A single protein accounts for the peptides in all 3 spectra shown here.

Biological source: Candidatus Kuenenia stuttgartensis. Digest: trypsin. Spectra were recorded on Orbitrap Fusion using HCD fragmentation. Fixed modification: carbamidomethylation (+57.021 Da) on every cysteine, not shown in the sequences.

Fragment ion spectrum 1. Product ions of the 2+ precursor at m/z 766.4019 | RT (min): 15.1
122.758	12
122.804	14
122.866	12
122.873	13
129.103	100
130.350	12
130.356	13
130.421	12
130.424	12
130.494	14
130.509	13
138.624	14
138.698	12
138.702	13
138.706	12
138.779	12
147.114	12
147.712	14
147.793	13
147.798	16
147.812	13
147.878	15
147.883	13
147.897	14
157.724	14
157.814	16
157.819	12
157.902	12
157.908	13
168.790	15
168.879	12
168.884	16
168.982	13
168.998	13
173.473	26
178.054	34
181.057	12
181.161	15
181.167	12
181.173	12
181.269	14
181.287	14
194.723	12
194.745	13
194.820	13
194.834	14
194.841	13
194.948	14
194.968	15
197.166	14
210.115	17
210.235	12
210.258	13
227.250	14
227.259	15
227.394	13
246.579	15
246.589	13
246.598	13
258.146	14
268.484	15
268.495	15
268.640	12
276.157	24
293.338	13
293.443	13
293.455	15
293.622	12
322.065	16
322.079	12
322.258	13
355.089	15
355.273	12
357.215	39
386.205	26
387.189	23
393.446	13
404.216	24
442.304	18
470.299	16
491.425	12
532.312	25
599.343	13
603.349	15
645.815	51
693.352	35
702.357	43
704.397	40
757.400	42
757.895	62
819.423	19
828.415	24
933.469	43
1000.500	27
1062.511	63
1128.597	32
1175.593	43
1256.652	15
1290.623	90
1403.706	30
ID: KIDIENDTAKQEK - confident, 99%
Peak annotations: y1-H2O = 129.10, y1 = 147.11, y2-H2O = 258.15, y2 = 276.16, b3 = 357.22, y3-H2O = 386.21, y3-NH3 = 387.19, y3 = 404.22, a4 = 442.30, b4 = 470.30, y4 = 532.31, b5 = 599.34, y5 = 603.35, y11(2+) = 645.82, b12(2+) = 693.35, y12(2+) = 702.36, y6 = 704.40, p-H2O(2+) = 757.40, p-NH3(2+) = 757.90, y7 = 819.42, b7 = 828.42, y8 = 933.47, b9 = 1000.50, y9 = 1062.51, b10 = 1128.60, y10 = 1175.59, b11 = 1256.65, y11 = 1290.62, y12 = 1403.71

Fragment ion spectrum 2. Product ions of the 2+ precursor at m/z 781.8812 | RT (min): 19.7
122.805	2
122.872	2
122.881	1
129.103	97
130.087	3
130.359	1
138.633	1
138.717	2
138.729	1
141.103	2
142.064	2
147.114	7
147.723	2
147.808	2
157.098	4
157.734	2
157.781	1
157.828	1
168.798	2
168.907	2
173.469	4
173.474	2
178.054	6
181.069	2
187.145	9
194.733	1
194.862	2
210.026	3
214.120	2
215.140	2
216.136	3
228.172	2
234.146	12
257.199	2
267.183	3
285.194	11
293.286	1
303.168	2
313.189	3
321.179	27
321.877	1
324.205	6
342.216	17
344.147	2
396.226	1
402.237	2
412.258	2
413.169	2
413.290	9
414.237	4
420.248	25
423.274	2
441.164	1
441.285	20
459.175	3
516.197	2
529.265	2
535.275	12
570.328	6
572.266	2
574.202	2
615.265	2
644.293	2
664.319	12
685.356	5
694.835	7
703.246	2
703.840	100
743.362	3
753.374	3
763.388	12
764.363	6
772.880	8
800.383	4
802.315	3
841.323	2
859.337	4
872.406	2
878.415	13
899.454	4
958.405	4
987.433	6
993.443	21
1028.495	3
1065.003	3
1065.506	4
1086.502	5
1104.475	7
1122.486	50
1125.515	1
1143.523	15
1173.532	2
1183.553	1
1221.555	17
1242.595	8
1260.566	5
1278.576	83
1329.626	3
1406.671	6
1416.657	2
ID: GVKGVEDDVEDVSSK - confident, 99%
Peak annotations: a2 = 129.10, y1-NH3 = 130.09, y1 = 147.11, b2 = 157.10, y2-H2O = 216.14, internal VK = 228.17, y2 = 234.15, a3 = 257.20, b3-H2O = 267.18, b3 = 285.19, y3-H2O = 303.17, y3 = 321.18, b4-H2O = 324.21, b4 = 342.22, internal VED = 344.15, y4-H2O = 402.24, a5 = 413.29, internal KGVE = 414.24, y4 = 420.25, b5-H2O = 423.27, b5 = 441.29, internal VEDD = 459.18, y5 = 535.28, b6 = 570.33, b11(2+) = 572.27, y6 = 664.32, b7 = 685.36, y13-H2O(2+) = 694.84, y13(2+) = 703.84, y14(2+) = 753.37, y7 = 763.39, p-H2O(2+) = 772.88, b8 = 800.38, y8 = 878.42, b9 = 899.45, y9 = 993.44, b10 = 1028.50, y10-H2O = 1104.48, y10 = 1122.49, b11-H2O = 1125.52, b11 = 1143.52, y11 = 1221.56, b12 = 1242.60, y12-H2O = 1260.57, y12 = 1278.58, b13 = 1329.63, y13 = 1406.67, b14 = 1416.66

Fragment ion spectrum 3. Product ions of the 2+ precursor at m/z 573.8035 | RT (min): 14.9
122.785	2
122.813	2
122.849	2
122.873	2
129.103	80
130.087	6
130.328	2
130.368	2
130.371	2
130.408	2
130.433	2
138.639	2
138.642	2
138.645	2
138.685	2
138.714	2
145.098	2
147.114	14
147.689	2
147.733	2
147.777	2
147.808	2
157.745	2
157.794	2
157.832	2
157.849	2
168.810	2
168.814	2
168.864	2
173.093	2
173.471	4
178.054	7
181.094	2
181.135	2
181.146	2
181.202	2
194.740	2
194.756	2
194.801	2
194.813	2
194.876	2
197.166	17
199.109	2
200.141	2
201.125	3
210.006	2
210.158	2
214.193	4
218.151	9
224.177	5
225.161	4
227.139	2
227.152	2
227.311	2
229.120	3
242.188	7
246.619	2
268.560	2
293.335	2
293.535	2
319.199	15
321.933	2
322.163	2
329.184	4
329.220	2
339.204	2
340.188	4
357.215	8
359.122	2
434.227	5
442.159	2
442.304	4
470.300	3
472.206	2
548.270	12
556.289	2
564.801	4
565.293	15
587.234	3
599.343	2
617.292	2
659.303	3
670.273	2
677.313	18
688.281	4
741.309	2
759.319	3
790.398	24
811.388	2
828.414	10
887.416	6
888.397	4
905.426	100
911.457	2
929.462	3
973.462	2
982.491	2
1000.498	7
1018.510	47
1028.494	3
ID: KIDIENDTAK - confident, 99%
Peak annotations: y1-H2O = 129.10, y1-NH3 = 130.09, internal TA-CO = 145.10, y1 = 147.11, internal TA = 173.09, y2-H2O = 200.14, y2-NH3 = 201.13, a2 = 214.19, y2 = 218.15, b2-H2O = 224.18, b2-NH3 = 225.16, internal ID = 229.12, b2 = 242.19, y3 = 319.20, a3 = 329.22, b3-H2O = 339.20, b3-NH3 = 340.19, b3 = 357.22, internal END = 359.12, y4 = 434.23, a4 = 442.30, b4 = 470.30, internal DIEN = 472.21, y5 = 548.27, p-H2O(2+) = 564.80, p-NH3(2+) = 565.29, b5 = 599.34, y6-H2O = 659.30, y6 = 677.31, y7 = 790.40, b7-NH3 = 811.39, b7 = 828.41, y8-H2O = 887.42, y8-NH3 = 888.40, y8 = 905.43, b8-H2O = 911.46, b8 = 929.46, b9-H2O = 982.49, b9 = 1000.50, y9 = 1018.51

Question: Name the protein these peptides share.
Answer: Sec-independent protein translocase protein TatA (E, Q1Q688, Kuenenia stuttgartiensis).

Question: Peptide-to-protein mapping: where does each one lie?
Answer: GVKGVEDDVEDVSSK (42-56), KIDIENDTAK (63-72), KIDIENDTAKQEK (63-75).

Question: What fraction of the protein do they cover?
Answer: They cover 36% of the protein, 28 of its 77 residues.